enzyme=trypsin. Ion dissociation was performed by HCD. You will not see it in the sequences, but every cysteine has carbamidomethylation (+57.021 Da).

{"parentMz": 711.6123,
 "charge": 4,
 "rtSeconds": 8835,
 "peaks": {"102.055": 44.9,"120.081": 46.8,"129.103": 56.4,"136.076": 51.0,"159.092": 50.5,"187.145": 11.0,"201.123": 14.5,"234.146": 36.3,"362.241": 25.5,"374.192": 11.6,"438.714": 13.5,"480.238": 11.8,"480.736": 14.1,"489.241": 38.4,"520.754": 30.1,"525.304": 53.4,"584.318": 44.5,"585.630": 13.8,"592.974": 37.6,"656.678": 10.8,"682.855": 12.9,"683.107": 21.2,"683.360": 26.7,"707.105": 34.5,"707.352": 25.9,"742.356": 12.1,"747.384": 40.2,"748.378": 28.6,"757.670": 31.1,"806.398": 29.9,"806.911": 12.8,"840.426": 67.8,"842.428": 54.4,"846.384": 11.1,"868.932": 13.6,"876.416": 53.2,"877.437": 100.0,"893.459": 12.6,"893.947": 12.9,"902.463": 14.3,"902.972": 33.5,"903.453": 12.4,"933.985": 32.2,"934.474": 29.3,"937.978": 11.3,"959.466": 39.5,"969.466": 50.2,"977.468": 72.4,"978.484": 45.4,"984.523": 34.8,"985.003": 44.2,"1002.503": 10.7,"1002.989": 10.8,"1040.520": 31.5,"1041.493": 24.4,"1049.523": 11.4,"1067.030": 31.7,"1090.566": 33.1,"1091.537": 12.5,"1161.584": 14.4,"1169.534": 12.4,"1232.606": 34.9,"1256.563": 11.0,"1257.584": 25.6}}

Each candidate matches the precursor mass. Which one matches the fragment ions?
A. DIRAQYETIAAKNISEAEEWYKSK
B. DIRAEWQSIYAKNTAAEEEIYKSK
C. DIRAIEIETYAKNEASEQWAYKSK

DIRAQYETIAAKNISEAEEWYKSK, listed as A. Per candidate, the matched b and y ions number 29 for A, 3 for B and 4 for C.

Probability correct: 99%
Annotation: immonium E at 102.055 | y1-H2O at 129.103 | immonium Y at 136.076 | immonium W at 159.092 | a2 at 201.123 | y2 at 234.146 | y3 at 362.241 | b6++ at 374.192 | b7++ at 438.714 | b8-H2O++ at 480.238 | b8-H2O++ 13C at 480.736 | b8++ at 489.241 | y8++ at 520.754 | y4 at 525.304 | b5 at 584.318 | y17+++ at 656.678 | y23++++ at 682.855 | y23++++ 13C at 683.107 | y23++++ 13C2 at 683.360 | prec-H2O++++ at 707.105 | prec-NH3++++ at 707.352 | y12++ at 742.356 | b6 at 747.384 | y13++ at 806.398 | y6 at 840.426 | y15-NH3++ at 868.932 | b7 at 876.416 | y15++ at 877.437 | b16-H2O++ at 893.459 | b16-NH3++ at 893.947 | b16++ at 902.463 | y16++ at 933.985 | b17++ at 937.978 | b8-H2O at 959.466 | y7 at 969.466 | b8 at 977.468 | y17++ at 984.523 | b18++ at 1002.503 | y8 at 1040.520 | b19++ at 1067.030 | b9 at 1090.566 | b10 at 1161.584 | y9 at 1169.534 | b11 at 1232.606 | y10 at 1256.563